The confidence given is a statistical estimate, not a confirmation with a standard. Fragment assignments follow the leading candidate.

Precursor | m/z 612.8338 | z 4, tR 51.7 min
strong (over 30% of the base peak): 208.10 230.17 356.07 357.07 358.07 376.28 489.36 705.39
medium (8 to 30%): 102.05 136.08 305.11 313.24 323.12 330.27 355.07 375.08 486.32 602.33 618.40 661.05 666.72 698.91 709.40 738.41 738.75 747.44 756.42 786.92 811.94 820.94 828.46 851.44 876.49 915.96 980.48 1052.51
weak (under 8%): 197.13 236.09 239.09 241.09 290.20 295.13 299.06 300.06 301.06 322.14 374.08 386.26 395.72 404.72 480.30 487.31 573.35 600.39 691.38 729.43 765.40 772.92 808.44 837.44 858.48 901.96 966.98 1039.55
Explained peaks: 102.05 = immonium E, 136.08 = immonium Y, 230.17 = whole tag, 376.28 = y1, 395.72 = b4-H2O++, 404.72 = b4++, 489.36 = y2, 600.39 = y3-H2O, 602.33 = int. EDK(+229.16), 618.40 = y3, 698.91 = y7++, 705.39 = b7++, 729.43 = y4-H2O, 747.44 = y4, 756.42 = y8++, 765.40 = int. EDK(+229.16)Y, 786.92 = b8++, 808.44 = b4, 811.94 = y9-H2O++, 820.94 = y9++, 851.44 = b9++, 858.48 = y5-H2O, 876.49 = y5, 915.96 = b10++, 980.48 = b11++, 1039.55 = y6, 1052.51 = b6
Possible peptides:
1. (+229.16)-YSQK(+72.02)EDK(+229.16)YEEEIK(+229.16) (favoured)

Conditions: Sampled organism(s): Mus musculus. Conditions of this sample: strain: C57BL/6J; material: quadriceps muscle; extract: TiO2 phosphopeptide enrichment (acetyl-lysine flow-through); sex: female; mixed groups: young, aged, aged + Corylin, pooled reference. Digestion: trypsin. Spectrometer: Orbitrap Fusion Lumos.